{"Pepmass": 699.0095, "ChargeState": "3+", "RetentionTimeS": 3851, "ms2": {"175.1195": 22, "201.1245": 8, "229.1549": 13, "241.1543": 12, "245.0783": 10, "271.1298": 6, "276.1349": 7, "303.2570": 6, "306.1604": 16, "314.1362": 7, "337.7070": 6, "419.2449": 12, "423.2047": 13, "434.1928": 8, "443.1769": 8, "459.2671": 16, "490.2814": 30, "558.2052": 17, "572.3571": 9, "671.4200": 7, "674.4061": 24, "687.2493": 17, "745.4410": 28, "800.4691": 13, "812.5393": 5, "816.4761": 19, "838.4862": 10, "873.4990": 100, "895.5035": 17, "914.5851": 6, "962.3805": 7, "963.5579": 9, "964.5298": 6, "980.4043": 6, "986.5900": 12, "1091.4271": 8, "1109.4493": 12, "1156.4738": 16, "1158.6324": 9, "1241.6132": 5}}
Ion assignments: 175.1195 = y1+; 306.1604 = y2+; 419.2449 = y3+; 490.2814 = y4+; 674.4061 = y5+; 337.7070 = y5++; 745.4410 = y6+; 816.4761 = y7+; 873.4990 = y8+; 986.5900 = y9+; 276.1349 = b2+; 423.2047 = b3+; 980.4043 = b8+; 1109.4493 = b9+; 1091.4271 = b9-H2O+; 245.0783 = internal-DE; 314.1362 = internal-PTD; 443.1769 = internal-PTDE; 558.2052 = internal-PTDED; 687.2493 = internal-PTDEDE
Possible peptides:
  QFFPTDEDEIGAAK[+56.0262]ALMR (0.90)
Chemical formula: C93H143N23O30S
Calculated mass: 2094.0092 Da
Explained intensity: 66%
Protein: Prolyl 4-hydroxylase subunit alpha-2 (P4HA2, O15460)
Order taken from the database: Q1-F2, P4-D8

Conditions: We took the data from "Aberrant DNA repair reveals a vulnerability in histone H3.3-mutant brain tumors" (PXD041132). The sample is from Homo sapiens. Conditions of this sample: strain: U2OS; material: cells (histone gel bands from total extract). Proteins were proteolysed with trypsin. Instrument: Q Exactive HF, HCD.